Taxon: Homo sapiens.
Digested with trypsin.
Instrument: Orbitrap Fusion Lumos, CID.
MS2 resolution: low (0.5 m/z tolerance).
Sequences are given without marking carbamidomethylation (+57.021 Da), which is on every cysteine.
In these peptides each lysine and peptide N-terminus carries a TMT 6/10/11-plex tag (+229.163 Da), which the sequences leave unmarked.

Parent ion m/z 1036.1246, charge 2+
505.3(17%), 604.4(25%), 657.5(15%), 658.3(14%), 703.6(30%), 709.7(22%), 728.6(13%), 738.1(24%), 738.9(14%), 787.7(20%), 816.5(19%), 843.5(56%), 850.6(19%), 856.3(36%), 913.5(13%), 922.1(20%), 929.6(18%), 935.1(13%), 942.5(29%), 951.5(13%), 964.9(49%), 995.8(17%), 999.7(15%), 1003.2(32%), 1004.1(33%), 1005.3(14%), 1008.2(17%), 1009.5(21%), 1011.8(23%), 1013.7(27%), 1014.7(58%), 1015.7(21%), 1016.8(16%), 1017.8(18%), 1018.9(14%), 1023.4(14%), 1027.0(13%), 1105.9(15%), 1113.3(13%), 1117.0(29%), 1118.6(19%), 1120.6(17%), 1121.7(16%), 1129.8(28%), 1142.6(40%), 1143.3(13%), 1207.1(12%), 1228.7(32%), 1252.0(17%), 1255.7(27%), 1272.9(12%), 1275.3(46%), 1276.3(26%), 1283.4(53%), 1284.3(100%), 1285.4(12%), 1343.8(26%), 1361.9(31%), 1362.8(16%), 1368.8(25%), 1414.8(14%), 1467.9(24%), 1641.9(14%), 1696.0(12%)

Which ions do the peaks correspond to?
505.3 -> y_2+ +EK; 604.4 -> y_3+ +V; 703.6 -> y_4+ +V; 816.5 -> y_5+ +L; 929.6 -> y_6+ +L; 1129.8 -> y_8+ +AE; 1228.7 -> y_9+ +V; 1343.8 -> y_10+ +D; 1414.8 -> y_11+ +A; 1641.9 -> y_13+ +LN; 657.5 -> b_4+; 728.6 -> b_5+ +A; 843.5 -> b_6+ +D; 942.5 -> b_7+ +V; 1013.7 -> b_8+ +A; 1142.6 -> b_9+ +E; 1255.7 -> b_10+ +L; 1368.8 -> b_11+ +L; 1467.9 -> b_12+ +V; 1696.0 -> b_14+ +VE; 1027.0 -> prec-H2O++

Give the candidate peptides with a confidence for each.
#1 SILNADVAELLVVEK, confident